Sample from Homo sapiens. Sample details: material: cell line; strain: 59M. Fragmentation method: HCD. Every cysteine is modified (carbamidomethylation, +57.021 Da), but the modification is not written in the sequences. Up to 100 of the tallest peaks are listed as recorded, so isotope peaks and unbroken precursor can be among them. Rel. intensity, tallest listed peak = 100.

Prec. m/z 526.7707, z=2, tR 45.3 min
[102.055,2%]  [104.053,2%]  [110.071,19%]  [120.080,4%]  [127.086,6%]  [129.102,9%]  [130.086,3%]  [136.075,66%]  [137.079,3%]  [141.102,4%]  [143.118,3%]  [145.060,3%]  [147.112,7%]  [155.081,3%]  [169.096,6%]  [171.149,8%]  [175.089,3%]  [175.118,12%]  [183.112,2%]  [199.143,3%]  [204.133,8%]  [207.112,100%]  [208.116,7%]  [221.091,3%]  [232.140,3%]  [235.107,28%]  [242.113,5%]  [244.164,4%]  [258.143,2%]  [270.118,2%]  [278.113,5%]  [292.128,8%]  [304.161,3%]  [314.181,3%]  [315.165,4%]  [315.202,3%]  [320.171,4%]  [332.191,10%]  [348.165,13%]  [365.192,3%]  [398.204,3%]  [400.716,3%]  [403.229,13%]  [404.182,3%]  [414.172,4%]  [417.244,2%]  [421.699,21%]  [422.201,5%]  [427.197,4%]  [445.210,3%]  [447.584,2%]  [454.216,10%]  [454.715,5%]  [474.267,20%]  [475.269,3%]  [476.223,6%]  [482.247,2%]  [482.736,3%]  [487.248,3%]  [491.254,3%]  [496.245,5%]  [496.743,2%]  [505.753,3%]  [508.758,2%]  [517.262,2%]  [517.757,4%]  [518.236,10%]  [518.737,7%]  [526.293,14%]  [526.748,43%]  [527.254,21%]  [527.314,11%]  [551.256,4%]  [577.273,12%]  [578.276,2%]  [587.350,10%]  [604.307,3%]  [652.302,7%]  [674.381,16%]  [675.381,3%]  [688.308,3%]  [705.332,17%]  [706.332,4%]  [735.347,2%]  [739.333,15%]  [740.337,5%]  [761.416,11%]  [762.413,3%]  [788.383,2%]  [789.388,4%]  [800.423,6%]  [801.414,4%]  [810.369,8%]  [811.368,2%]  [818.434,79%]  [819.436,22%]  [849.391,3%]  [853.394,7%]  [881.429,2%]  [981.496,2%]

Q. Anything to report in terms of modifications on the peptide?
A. The answer is no.

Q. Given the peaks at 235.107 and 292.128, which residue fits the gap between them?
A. A gap of 57.021 fits glycine (G), residue mass 57.021.

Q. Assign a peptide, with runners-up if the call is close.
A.
* AYGSSLAAQGK (secure)

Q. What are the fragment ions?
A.
- 147.112: y1 +K
- 204.133: y2 +G
- 332.191: y3 +Q
- 403.229: y4 +A
- 474.267: y5 +A
- 587.350: y6 +L
- 674.381: y7 +S
- 761.416: y8 +S
- 818.434: y9 +G
- 981.496: y10 +Y
- 491.254: y10(2+)
- 235.107: b2 +AY
- 292.128: b3 +G
- 129.102: y1-H2O
- 130.086: y1-NH3
- 314.181: y3-H2O
- 315.165: y3-NH3
- 800.423: y9-H2O
- 801.414: y9-NH3
- 400.716: y9-H2O(2+)
- 482.247: y10-H2O(2+)
- 482.736: y10-NH3(2+)
- 207.112: a2
- 145.060: int. GS
- 221.091: int. YG
- 136.075: Y immonium
- 137.079: Y immonium M+1
- 208.116: a2 M+1
- 475.269: y5 M+1
- 675.381: y7 M+1
- 762.413: y8 M+1
- 819.436: y9 M+1